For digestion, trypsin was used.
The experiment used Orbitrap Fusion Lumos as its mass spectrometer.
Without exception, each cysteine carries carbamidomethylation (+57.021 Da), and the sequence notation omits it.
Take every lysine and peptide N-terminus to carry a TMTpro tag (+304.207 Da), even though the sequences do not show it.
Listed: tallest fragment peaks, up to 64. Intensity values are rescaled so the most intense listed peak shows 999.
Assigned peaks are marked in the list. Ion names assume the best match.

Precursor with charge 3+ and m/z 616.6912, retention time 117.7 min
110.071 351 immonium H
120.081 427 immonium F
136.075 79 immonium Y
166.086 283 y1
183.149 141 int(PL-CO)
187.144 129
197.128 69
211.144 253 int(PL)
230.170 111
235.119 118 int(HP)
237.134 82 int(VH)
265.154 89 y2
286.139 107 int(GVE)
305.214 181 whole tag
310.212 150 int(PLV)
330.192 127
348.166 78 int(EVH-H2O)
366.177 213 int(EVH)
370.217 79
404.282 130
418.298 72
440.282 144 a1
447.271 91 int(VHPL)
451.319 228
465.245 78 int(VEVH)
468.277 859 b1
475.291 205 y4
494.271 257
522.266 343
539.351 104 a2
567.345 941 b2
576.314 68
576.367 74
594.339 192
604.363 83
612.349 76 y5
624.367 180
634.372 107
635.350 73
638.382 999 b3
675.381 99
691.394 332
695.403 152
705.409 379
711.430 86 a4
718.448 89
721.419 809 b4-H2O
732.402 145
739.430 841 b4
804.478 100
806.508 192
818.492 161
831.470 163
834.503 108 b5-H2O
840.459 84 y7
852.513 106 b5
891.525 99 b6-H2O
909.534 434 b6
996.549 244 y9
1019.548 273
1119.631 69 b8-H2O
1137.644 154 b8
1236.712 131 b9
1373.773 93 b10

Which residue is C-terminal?
That is phenylalanine (F).

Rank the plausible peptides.
* YVATLGVEVHPLVF - 99%

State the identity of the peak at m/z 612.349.
The signal at m/z 612.349 corresponds to y5, namely the last 5 residues (HPLVF), charge 1+.

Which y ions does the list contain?
y1, y2, y4, y5, y7 and y9.

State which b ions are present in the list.
b1, b2, b3, b4, b5, b6, b8, b9 and b10.